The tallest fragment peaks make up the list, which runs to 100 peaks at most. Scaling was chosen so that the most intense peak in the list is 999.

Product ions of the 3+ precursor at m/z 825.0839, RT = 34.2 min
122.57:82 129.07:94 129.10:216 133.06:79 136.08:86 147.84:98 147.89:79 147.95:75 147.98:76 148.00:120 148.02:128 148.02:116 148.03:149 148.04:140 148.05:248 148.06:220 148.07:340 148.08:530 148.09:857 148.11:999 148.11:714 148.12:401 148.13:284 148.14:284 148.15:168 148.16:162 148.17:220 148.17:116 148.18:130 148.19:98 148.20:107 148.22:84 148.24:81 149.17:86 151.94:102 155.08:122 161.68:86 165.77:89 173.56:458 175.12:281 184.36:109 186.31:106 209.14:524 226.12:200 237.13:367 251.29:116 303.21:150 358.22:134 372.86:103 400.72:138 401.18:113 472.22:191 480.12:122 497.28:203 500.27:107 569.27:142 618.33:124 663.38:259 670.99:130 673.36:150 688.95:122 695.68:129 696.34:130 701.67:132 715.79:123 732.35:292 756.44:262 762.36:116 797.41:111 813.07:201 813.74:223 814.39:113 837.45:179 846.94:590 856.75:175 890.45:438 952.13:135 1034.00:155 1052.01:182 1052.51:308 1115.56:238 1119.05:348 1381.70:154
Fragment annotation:
175.12 y1
303.21 y2
837.45 y6
1381.70 y11
1119.05 y18++
237.13 b2
663.38 b6
400.72 b7++
762.36 b13++
209.14 a2
136.08 Y immonium
Proposed sequence: HVAELLHYESSEQLEELYKR
Confidence: 0.90
Not ruled out: none in contention
Mass error: +0.6 ppm
Bonds covered: 8 of 19
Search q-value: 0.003
Neutral mass: 2472.230 Da

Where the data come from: Digested with trypsin. Instrument | Orbitrap Fusion.